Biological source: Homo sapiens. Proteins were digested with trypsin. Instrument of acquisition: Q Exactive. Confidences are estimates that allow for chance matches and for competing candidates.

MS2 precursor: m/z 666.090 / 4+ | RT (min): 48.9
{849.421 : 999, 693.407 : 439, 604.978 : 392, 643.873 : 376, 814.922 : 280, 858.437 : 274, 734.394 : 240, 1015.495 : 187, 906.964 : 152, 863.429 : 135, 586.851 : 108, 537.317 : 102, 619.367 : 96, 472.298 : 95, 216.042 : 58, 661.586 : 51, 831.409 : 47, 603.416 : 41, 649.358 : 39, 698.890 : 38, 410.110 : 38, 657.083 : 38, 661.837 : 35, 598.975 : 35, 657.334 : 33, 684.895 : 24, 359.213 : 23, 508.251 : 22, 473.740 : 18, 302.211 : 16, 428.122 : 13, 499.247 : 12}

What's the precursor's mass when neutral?
2660.331 Da; that is (m/z − 1.00728) times 4.

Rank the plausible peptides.
  (+229.16)-ELFDDPSY(+79.97)VNVQNLDK(+229.16)AR (0.85)
  (+229.16)-ELFDDPS(+79.97)YVNVQNLDK(+229.16)AR (0.10)

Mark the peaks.
| m/z | ion |
|---|---|
| 216.042 | imm. Y(ph) |
| 302.211 | y3++ |
| 359.213 | b1 |
| 410.110 | internal PSY(+79.97)-H2O |
| 428.122 | internal PSY(+79.97) |
| 472.298 | b2 |
| 537.317 | y7++ |
| 586.851 | y8++ |
| 603.416 | y3 |
| 604.978 | y13+++ |
| 619.367 | b3 |
| 643.873 | y9++ |
| 661.586 | prec-H2O++++ |
| 661.837 | prec-NH3++++ |
| 684.895 | y10-NH3++ |
| 693.407 | y10++ |
| 734.394 | b4 |
| 814.922 | y11++ |
| 831.409 | b5-H2O |
| 849.421 | b5 |
| 858.437 | y12++ |
| 906.964 | y13++ |
| 1015.495 | b7-H2O |

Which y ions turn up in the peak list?
y3, y7, y8, y9, y10, y11, y12 and y13.